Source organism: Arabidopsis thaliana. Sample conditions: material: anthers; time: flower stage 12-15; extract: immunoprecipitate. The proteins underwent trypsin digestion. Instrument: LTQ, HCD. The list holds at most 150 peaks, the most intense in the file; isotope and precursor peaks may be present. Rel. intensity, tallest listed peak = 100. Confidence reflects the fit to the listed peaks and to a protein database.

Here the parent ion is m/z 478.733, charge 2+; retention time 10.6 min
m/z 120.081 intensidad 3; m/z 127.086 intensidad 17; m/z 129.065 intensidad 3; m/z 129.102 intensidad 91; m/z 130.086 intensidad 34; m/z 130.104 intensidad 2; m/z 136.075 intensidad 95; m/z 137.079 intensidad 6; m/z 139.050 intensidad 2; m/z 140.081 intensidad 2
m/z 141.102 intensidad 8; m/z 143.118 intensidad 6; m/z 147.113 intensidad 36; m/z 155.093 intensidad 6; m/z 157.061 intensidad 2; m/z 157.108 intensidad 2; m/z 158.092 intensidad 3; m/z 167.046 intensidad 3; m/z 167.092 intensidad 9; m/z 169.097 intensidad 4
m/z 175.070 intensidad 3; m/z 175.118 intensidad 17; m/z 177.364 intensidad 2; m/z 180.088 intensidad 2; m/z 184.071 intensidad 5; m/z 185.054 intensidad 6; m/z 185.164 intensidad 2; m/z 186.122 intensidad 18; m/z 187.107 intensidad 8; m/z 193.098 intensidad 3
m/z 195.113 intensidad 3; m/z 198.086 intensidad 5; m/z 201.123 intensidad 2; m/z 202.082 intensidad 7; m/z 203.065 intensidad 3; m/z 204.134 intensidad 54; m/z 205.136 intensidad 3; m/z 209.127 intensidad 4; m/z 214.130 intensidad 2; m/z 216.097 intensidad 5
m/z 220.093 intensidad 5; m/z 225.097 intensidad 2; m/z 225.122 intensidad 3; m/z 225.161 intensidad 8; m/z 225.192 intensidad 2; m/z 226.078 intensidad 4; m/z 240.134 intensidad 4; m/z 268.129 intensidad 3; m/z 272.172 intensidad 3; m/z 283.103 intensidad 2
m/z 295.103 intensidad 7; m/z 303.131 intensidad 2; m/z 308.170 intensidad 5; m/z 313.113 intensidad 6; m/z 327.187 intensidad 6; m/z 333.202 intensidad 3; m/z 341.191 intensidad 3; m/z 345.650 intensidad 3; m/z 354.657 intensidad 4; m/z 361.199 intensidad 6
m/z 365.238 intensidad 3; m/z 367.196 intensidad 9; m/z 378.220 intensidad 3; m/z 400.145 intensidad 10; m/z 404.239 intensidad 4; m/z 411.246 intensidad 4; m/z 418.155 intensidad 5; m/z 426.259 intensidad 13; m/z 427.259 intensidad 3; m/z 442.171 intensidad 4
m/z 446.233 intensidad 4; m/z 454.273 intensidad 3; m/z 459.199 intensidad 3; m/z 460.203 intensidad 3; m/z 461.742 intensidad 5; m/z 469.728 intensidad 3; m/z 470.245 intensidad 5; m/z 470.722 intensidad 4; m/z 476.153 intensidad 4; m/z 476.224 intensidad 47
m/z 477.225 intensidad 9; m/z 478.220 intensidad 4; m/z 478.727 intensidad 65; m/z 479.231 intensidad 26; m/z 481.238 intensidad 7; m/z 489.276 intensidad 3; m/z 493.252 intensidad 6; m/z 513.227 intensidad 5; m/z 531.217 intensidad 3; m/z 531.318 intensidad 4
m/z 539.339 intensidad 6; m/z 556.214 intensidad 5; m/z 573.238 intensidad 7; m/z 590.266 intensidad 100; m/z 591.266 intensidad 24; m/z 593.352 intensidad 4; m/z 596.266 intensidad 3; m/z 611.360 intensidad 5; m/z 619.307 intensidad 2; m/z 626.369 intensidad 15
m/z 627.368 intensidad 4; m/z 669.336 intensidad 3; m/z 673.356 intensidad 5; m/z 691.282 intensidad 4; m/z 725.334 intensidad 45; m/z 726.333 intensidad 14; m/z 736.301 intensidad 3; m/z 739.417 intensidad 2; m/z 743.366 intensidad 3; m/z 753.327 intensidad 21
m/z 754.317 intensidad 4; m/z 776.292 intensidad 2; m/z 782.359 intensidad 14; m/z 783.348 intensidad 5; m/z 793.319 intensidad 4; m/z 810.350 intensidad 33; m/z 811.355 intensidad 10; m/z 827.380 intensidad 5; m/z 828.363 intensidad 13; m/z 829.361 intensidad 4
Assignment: (cam)-RFDNYGK
Conf.: strong, 85%
Not ruled out: none close
Modifications: carbamidomethylation on the N-terminus
Molecular formula: C42H61N13O13
Matched intensity: 60%
Cleavages seen: 6 of 6
Order not fixed by the main ion series: none
Fragment matches: imm F (120.081), y1-H2O (129.102), y1-NH3 (130.086), y1-H2O 13C (130.104), imm Y (136.075), imm Y 13C (137.079), y1 (147.113), y2-H2O (186.122), y2-NH3 (187.107), y2 (204.134), y2 13C (205.136), b1 (214.130), a2 (333.202), b2 (361.199), y3 (367.196), b3-NH3 (459.199), precursor-H2O^2 (469.728), b3 (476.224), b3 13C (477.225), y4 (481.238), b4-NH3 (573.238), b4 (590.266), b4 13C (591.266), y5 (596.266), a5 (725.334), a5 13C (726.333), b5-NH3 (736.301), b5 (753.327), a6 (782.359), b6-NH3 (793.319), b6 (810.350), b6 13C (811.355)